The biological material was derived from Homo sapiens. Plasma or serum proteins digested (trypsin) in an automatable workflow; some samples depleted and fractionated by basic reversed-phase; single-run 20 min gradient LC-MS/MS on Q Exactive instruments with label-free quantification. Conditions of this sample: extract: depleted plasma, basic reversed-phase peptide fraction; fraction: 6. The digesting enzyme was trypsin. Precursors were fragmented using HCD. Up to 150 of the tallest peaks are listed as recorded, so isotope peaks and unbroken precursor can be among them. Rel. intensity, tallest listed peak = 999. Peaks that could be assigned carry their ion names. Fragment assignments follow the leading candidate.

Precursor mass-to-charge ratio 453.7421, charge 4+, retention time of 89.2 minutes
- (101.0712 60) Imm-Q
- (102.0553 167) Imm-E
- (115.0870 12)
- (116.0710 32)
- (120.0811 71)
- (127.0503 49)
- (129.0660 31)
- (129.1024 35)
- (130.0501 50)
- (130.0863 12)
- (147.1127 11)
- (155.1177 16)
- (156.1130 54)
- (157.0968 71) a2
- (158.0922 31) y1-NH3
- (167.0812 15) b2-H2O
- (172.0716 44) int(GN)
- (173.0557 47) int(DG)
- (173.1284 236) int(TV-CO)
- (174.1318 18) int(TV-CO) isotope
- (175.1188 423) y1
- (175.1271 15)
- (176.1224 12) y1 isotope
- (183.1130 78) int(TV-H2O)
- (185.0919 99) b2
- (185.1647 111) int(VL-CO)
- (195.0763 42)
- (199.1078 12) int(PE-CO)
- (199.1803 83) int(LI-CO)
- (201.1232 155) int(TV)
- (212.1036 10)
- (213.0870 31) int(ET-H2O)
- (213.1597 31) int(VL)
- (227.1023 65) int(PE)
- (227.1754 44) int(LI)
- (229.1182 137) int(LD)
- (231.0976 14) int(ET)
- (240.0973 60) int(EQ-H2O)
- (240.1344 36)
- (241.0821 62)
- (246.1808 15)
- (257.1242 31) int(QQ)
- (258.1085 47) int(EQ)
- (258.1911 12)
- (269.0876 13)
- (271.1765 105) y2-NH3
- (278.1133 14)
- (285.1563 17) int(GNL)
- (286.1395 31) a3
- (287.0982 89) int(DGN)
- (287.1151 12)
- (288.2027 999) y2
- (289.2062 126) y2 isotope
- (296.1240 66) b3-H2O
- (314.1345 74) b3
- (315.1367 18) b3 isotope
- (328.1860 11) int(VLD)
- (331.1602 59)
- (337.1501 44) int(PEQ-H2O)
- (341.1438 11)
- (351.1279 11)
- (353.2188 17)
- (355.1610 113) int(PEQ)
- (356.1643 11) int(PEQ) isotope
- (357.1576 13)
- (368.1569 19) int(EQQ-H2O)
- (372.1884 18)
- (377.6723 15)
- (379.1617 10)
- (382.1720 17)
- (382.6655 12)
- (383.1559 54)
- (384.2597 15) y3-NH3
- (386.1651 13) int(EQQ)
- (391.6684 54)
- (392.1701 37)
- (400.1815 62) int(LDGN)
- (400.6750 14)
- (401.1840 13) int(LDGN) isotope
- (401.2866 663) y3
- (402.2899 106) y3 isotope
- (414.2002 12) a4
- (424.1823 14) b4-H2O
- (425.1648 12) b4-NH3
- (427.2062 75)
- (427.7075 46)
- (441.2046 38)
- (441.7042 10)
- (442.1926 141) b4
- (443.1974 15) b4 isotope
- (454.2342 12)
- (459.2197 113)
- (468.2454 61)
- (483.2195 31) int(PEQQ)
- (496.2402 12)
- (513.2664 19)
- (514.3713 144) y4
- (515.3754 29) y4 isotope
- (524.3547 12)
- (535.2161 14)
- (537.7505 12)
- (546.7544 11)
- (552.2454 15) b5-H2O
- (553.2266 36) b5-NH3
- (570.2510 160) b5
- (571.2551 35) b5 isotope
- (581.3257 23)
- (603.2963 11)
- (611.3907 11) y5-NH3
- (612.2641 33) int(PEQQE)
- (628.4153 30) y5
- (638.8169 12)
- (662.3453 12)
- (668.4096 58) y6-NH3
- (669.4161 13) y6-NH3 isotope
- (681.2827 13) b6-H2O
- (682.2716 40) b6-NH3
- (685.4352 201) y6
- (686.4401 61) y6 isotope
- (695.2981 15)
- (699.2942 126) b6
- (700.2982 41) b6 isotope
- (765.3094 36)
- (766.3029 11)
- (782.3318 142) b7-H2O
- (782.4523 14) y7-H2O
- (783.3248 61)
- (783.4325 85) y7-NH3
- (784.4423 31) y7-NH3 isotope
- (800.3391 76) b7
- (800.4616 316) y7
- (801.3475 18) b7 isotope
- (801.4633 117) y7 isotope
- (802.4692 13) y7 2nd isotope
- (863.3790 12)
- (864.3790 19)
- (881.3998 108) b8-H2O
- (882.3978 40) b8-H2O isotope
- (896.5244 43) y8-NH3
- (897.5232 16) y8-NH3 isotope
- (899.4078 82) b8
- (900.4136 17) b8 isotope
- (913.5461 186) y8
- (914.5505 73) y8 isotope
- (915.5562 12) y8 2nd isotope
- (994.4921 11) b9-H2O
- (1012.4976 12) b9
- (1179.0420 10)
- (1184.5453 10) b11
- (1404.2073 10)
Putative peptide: SPEQQETVLDGNLIIR (confidence 0.99)
PTMs: none
Formula: C77H130N22O28
Calculated monoisotopic mass: 1810.9425 Da
Precursor mass error: -1.8 ppm
Share of listed intensity explained: 82%
Bonds covered: 14 of 15
Protein's organism: Homo sapiens
Residues the ladder does not order: S1-P2